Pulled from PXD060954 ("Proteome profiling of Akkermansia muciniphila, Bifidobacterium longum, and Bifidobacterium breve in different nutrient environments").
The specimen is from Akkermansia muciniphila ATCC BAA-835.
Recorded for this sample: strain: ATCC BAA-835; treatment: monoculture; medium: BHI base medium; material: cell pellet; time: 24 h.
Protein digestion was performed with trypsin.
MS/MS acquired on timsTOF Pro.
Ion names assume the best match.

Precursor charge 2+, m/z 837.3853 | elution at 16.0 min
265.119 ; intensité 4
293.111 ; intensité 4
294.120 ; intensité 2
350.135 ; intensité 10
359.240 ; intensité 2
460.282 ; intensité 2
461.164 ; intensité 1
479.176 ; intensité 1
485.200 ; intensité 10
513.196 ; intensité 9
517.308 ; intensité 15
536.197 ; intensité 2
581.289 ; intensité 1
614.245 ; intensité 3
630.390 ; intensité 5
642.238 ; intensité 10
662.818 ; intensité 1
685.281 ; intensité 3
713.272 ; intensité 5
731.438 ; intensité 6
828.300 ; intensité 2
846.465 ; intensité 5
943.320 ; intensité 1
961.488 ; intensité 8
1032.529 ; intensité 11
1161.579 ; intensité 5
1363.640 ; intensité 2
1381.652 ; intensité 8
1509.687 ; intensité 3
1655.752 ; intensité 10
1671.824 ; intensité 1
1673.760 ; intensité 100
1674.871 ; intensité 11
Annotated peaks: 265.119 [a2]; 293.111 [b2]; 350.135 [b3]; 359.240 [y3]; 460.282 [y4]; 479.176 [int. EGYE]; 485.200 [a4]; 513.196 [b4]; 517.308 [y5]; 581.289 [y11^2]; 614.245 [a5]; 630.390 [y6]; 642.238 [b5]; 662.818 [y12^2]; 685.281 [a6]; 713.272 [b6]; 731.438 [y7]; 828.300 [b7]; 846.465 [y8]; 943.320 [b8]; 961.488 [y9]; 1032.529 [y10]; 1161.579 [y11]; 1363.640 [y13-H2O]; 1381.652 [y13]; 1673.760 [precursor]
Possible sequences:
1) YEGYEADDTIGTLAR (confidence 99%)
PTMs: none
Molecular formula: C72H108N18O28
Calculated monoisotopic mass: 1672.7580 Da
Explained intensity: 89%
Cleavages seen: 11 of 14
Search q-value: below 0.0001
Protein: DNA polymerase I (polA, B2UNN5)
Neutral mass: 1672.756 Da
Order taken from the database: Y1-E2, L13-R15